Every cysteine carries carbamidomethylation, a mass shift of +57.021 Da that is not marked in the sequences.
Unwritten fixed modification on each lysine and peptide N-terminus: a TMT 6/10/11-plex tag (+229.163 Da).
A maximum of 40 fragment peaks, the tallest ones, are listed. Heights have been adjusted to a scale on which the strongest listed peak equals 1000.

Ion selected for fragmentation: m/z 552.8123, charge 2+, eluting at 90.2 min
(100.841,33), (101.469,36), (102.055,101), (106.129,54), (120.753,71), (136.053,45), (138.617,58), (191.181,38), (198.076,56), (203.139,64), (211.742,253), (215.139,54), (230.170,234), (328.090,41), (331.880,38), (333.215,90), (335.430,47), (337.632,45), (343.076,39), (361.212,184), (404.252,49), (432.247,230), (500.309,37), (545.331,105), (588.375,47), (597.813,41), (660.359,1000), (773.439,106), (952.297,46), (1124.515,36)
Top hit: MALDIEIA
Est. probability: 0.99
Mods: only the fixed ones
Chemical formula: C46[13C]4H86N9[15N]O15S
Precursor error: +0.1 ppm
Explained intensity: 66%
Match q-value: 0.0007
Measured neutral mass: 1103.610 Da
Termini: one end was not made by the enzyme
Peak labels: 102.055: imm(E); 203.139: y2; 230.170: whole tag; 333.215: a1; 361.212: b1; 404.252: a2; 432.247: b2; 545.331: b3; 660.359: b4; 773.439: b5

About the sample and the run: Sampled organism(s): Homo sapiens. The sample: strain: HEK293; material: cell lysate; treatment: anti-myc co-immunoprecipitation (PMP22 bait); extract: anti-myc immunoprecipitate; method: TMT 6-plex, MudPIT LC-MS/MS. Cleaved with trypsin. Fragmentation used: HCD.